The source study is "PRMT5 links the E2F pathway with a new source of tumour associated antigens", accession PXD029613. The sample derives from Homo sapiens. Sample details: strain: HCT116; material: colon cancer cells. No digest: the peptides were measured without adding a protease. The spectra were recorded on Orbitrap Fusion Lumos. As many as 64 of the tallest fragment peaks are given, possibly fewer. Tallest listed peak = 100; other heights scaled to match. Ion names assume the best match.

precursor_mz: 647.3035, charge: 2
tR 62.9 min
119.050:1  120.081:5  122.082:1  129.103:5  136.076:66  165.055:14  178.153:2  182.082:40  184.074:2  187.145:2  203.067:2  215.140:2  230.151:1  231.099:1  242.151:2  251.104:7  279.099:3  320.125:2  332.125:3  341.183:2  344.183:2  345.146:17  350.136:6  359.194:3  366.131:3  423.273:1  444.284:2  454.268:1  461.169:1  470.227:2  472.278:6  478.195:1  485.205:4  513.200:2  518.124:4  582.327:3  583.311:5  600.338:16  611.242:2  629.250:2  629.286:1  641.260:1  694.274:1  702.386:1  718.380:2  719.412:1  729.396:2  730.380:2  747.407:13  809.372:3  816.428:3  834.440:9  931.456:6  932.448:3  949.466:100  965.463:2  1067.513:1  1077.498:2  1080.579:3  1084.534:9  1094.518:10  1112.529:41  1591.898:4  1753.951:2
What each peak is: {"y1": 182.082, "y2": 345.146, "y5": 694.274, "b2": 230.151, "b3": 359.194, "b4": 472.278, "b5": 600.338, "b6": 747.407, "b7": 834.440, "b8": 949.466, "b9": 1112.529, "b3-H2O": 341.183, "b4-H2O": 454.268, "b5-H2O": 582.327, "b5-NH3": 583.311, "b6-H2O": 729.396, "b6-NH3": 730.380, "b7-H2O": 816.428, "b8-H2O": 931.456, "b8-NH3": 932.448, "b9-H2O": 1094.518, "a4": 444.284, "a6": 719.412, "a9": 1084.534, "internal SD": 203.067, "internal TE": 231.099, "internal LQ": 242.151, "internal DY-CO": 251.104, "internal DY": 279.099, "internal FSD-H2O": 332.125, "internal TEL": 344.183, "internal FSD": 350.136, "internal SDY": 366.131, "internal QFSD": 478.195, "internal FSDY": 513.200, "F immonium": 120.081, "Y immonium": 136.076}
Candidates: {"KTELQFSDYY": "99%"}
Chemical formula: C60H84N12O20
Calculated mass: 1292.5925 Da
Intensity explained: 85%
Bond coverage: 8 of 9
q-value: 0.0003
From protein: N-alpha-acetyltransferase 25, NatB auxiliary subunit (NAA25, Q14CX7)
Protein positions: 458-467
Taxon: Homo sapiens
Measured neutral mass: 1292.592 Da
Residues the ladder does not order: K1-T2